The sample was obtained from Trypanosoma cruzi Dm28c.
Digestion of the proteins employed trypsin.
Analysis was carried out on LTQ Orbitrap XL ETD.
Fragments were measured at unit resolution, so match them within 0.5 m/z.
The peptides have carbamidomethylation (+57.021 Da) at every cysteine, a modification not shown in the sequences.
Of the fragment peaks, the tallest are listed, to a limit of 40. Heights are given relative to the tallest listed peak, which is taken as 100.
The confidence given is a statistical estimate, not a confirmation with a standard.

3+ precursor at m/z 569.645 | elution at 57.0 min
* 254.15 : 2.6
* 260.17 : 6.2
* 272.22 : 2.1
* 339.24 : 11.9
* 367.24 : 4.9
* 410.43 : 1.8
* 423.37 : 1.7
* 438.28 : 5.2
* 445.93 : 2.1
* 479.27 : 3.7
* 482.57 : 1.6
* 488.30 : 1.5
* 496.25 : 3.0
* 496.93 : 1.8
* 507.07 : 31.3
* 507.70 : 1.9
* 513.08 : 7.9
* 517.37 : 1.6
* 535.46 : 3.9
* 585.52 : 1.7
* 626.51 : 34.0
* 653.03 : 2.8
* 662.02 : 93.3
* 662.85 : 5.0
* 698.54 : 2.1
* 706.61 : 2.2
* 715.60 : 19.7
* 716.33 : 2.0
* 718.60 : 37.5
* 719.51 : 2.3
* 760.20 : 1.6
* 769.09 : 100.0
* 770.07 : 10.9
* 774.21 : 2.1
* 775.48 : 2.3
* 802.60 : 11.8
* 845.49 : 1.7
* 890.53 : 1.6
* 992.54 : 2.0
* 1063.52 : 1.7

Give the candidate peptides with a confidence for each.
GLTIAFLTDEEKEIK [near certain]

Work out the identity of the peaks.
260.17: y2
775.48: y6
890.53: y7
445.93: y7²⁺
496.25: y8²⁺
626.51: y10²⁺
662.02: y11²⁺
718.60: y12²⁺
769.09: y13²⁺
513.08: y13³⁺
272.22: b3
716.33: b7
653.03: y11-H2O²⁺
254.15: b3-H2O
367.24: b4-H2O
438.28: b5-H2O
698.54: b7-H2O
715.60: b13-H2O²⁺